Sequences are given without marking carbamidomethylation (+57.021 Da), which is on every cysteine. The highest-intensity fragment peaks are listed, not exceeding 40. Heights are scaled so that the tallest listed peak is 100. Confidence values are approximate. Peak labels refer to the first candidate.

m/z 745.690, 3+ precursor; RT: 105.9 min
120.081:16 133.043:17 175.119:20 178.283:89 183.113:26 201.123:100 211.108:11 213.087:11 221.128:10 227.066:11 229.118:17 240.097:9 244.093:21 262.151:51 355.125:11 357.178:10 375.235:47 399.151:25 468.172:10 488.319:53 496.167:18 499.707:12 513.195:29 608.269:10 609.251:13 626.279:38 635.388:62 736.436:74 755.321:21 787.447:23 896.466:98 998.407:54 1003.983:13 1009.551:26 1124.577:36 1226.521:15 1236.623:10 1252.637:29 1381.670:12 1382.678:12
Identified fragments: y1 at 175.119, y2 at 262.151, y3 at 375.235, y4 at 488.319, y5 at 635.388, y6 at 736.436, y7 at 896.466, y8 at 1009.551, y9 at 1124.577, y10 at 1252.637, y11 at 1381.670, y17++ at 1003.983, b2 at 229.118, b11 at 1226.521, b2-H2O at 211.108, b6-H2O at 609.251, a2 at 201.123, int PD at 213.087, int EN at 244.093, int ENL at 357.178, int PDGE at 399.151, int PDGEN at 513.195, int PDGENL at 626.279, imm. F at 120.081, imm. C(cam) at 133.043, y11 isotope at 1382.678
Proposed peptide: EVPDGENLEQDLCTFLISR
Estimated confidence: very high
Other possibilities: nothing close
PTMs: only the fixed ones | Formula: C95H151N25O35S | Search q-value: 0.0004 | Protein: Phosphatidylinositol 3-kinase catalytic subunit type 3 (PIK3C3, Q8NEB9) | Position in protein: 464-482

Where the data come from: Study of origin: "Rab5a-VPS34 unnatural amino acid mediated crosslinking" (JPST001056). Sample source (organism): Homo sapiens. Experimental condition: material: SDS-PAGE gel band of crosslinked product (~126 kDa); treatment: crosslinking with Rab5a(Q79L)-GTP carrying BrCO6K at position 84; crosslinking partner: VPS34 complex II. The sample was digested using trypsin. Instrument = Orbitrap Fusion Lumos.